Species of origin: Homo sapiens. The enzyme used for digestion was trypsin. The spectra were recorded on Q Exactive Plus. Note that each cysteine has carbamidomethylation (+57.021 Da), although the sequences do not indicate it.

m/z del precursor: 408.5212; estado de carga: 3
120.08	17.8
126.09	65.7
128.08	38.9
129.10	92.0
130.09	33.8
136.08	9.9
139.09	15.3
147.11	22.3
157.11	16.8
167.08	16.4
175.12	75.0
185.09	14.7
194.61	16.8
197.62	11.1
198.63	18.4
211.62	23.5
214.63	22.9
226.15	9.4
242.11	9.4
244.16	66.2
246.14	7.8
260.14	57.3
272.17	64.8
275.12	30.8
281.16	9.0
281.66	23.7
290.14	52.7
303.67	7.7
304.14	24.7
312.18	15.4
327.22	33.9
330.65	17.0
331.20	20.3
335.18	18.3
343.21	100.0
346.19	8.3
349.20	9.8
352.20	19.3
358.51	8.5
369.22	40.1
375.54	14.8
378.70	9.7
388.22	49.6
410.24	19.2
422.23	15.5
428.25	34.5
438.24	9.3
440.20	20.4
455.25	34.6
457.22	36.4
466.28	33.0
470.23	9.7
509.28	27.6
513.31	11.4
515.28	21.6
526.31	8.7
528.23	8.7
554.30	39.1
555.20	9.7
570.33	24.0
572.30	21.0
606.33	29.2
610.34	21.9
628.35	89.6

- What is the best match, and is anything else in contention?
  #1 KMS[Phospho]QPGSPSPK, probability 99%

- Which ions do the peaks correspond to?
  129.10 -> y1-H2O, 244.16 -> y2, 260.14 -> b2, 554.30 -> y6-H2O, 457.22 -> b4-H3PO4, 428.25 -> y4, 214.63 -> y4++, 147.11 -> y1, 515.28 -> y5, 572.30 -> y6, 331.20 -> y3, 410.24 -> y4-H2O, 335.18 -> y7++, 555.20 -> b4, 242.11 -> PGS internal, 226.15 -> y2-H2O

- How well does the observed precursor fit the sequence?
  From the calculated m/z, 408.5212, an error of 0.0 ppm follows.

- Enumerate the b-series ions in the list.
  b2 and b4.